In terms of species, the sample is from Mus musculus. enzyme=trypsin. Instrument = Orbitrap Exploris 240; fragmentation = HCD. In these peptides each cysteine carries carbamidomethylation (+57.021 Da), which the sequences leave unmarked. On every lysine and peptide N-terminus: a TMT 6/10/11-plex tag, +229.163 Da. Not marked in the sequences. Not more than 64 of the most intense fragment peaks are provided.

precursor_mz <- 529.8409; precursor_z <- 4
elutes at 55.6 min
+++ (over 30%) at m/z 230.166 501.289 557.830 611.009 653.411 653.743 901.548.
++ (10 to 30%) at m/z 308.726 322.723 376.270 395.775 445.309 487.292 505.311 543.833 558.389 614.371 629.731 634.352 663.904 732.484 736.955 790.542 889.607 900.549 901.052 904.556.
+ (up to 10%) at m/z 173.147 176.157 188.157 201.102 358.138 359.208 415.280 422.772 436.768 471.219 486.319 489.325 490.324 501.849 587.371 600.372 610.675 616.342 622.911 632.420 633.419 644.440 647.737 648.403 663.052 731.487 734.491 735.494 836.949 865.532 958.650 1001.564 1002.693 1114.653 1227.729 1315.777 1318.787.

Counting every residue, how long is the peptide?
It has 11 residues.

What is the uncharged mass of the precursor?
The value is 2115.334 Da, the product of (m/z − 1.00728) and 4.

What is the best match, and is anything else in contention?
{"GKPMELIVGKK": 0.99}

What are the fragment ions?
230.17	whole tag
322.72	b2²⁺
358.14	internal PME
376.27	y1
395.78	y3²⁺
436.77	b4²⁺
445.31	y4²⁺
471.22	internal PMEL
501.29	b5²⁺
501.85	y5²⁺
557.83	b6²⁺
558.39	y6²⁺
614.37	b7²⁺
622.91	y7²⁺
644.44	b2
663.90	b8²⁺
736.96	y9²⁺
790.54	y3
889.61	y4
1001.56	b5
1002.69	y5
1114.65	b6
1227.73	b7

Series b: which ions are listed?
b2, b4, b5, b6, b7 and b8.